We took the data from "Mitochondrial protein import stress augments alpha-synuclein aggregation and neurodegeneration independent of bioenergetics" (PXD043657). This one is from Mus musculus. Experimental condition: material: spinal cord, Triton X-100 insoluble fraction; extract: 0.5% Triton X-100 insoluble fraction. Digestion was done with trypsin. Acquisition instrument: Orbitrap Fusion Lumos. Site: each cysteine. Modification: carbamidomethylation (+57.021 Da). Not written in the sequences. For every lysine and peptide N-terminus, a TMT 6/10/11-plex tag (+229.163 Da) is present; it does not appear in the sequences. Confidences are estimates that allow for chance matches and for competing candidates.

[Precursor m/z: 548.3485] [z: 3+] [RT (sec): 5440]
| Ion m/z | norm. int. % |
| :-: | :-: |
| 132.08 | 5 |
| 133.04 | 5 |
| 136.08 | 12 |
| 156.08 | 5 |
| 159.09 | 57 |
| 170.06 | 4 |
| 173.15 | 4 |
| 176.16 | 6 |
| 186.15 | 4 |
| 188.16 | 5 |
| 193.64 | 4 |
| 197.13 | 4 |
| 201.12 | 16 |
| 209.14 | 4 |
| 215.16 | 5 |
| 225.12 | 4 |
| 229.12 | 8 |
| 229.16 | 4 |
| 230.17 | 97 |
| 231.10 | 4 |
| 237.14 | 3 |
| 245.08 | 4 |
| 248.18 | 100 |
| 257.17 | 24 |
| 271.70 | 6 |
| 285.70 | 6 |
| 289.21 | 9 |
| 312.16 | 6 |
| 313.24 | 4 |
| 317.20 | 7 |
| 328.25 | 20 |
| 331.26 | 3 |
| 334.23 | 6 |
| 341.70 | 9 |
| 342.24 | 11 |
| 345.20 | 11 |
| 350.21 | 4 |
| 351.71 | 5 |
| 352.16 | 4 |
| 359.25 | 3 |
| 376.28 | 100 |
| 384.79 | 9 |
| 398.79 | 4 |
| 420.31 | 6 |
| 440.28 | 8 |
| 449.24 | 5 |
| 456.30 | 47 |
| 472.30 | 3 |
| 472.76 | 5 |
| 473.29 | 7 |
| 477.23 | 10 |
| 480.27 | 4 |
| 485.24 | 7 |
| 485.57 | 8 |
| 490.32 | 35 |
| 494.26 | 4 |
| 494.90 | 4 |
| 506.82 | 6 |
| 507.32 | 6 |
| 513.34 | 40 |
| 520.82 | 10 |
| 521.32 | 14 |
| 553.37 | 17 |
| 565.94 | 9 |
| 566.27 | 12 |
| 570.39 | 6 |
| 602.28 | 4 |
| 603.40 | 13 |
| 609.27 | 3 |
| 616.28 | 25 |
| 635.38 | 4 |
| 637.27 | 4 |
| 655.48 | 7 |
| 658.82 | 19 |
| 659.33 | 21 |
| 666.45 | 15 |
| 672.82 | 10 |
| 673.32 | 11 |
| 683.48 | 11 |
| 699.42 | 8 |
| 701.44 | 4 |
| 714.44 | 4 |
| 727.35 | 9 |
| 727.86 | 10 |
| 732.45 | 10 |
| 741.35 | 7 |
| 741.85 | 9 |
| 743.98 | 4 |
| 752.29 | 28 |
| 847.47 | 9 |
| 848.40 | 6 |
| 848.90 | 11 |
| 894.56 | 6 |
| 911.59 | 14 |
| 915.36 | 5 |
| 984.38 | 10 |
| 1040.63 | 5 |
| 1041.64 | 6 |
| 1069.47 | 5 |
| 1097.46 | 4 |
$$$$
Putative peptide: RALLIDELNK
P(correct): 0.99
Modified residues: only the fixed ones; Chemical formula: C68[13C]8H133N17[15N]2O20; Share of listed intensity explained: 38%; Taxon: Mus musculus; Order not fixed by the main ion series: none
Peaks accounted for: y1+ 376.28 | y2+ 490.32 | y3+ 603.40 | y4+ 732.45 | y5+ 847.47 | b1++ 193.64 | b2++ 229.16 | b3+ 570.39 | b3++ 285.70 | b4+ 683.48 | b4++ 342.24 | b5++ 398.79 | b6+ 911.59 | b6++ 456.30 | b7+ 1040.63 | b7++ 520.82 | y1-NH3+ 359.25 | y2-NH3+ 473.29 | y4-H2O+ 714.44 | b2-NH3+ 440.28 | b3-NH3+ 553.37 | b4-NH3+ 666.45 | b6-NH3+ 894.56 | a4+ 655.48 | intact tag 230.17 | b7+ iso1 1041.64